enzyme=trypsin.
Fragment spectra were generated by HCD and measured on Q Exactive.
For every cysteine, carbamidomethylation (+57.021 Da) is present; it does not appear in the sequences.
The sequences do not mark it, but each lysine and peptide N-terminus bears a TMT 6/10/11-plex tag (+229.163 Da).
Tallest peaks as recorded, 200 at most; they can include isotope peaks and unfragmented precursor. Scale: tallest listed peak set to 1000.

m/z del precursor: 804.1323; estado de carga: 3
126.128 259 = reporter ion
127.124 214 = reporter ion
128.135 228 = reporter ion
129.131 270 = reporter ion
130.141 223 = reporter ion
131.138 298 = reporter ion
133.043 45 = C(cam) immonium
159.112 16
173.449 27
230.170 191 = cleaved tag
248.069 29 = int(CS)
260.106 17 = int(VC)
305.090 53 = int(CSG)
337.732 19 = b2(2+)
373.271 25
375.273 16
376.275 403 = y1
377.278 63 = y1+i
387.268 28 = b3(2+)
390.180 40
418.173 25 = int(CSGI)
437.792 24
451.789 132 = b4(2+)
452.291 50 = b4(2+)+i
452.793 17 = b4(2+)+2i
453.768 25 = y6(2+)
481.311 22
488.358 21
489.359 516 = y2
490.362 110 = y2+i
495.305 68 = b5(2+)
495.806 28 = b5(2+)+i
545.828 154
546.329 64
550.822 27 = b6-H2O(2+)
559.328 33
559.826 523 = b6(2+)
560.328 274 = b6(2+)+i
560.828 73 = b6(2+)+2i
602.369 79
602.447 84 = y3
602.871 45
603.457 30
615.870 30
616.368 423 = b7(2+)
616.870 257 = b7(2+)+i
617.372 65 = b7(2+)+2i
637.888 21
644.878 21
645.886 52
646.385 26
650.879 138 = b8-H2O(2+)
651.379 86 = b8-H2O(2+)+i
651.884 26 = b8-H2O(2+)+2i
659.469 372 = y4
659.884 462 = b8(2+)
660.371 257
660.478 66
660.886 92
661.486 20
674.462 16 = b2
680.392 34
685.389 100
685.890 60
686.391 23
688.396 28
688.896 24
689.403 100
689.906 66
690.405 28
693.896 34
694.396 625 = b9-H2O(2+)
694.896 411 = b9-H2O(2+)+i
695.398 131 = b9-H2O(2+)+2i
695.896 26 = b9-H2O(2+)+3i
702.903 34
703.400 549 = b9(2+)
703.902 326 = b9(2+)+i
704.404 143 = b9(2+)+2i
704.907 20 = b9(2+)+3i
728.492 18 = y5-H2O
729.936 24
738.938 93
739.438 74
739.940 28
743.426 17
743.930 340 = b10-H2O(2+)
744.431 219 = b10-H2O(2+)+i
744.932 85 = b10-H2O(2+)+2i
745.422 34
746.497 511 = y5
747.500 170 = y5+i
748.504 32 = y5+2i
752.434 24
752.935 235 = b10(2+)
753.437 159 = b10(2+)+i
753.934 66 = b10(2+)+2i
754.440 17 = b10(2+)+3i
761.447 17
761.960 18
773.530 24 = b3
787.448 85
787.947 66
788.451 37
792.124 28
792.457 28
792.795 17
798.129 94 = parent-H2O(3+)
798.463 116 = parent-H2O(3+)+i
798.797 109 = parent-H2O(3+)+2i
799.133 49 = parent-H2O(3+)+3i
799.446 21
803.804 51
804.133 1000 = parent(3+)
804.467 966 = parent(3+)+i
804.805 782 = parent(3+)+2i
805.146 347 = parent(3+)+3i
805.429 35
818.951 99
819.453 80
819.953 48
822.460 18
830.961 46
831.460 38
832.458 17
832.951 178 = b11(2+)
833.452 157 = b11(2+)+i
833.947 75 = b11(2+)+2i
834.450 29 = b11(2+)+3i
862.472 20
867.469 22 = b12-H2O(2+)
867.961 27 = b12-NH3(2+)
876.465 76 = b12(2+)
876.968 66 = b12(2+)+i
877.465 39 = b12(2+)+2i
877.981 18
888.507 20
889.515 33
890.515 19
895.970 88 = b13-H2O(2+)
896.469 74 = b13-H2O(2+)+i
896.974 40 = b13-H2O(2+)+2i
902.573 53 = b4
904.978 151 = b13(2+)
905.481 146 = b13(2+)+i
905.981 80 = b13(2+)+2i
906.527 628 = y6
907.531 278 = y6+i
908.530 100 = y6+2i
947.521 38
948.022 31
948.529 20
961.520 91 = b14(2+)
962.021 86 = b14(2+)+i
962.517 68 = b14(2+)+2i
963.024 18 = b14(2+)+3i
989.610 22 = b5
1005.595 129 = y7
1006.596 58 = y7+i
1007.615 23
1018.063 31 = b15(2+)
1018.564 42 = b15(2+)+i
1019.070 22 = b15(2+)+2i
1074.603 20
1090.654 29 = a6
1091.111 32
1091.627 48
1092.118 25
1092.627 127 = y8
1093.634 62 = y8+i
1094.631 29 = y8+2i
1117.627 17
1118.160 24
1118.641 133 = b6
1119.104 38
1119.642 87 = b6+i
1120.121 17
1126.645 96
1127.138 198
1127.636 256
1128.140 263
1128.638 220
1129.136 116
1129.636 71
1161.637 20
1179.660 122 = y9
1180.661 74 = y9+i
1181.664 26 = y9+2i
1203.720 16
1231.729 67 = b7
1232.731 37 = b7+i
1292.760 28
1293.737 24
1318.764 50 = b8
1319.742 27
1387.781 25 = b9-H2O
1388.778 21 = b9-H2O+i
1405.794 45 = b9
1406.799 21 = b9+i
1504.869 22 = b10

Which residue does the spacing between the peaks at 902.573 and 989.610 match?
The separation is 87.037, consistent with serine (S) at residue mass 87.032.

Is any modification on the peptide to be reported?
No, none.

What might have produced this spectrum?
SKVESELSSVCSGILK
P(correct): 99%

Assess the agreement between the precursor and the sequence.
A theoretical m/z of 804.1325 puts the error at -0.3 ppm.

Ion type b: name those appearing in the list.
b2, b3, b4, b5, b6, b7, b8, b9, b10, b11, b12, b13, b14 and b15.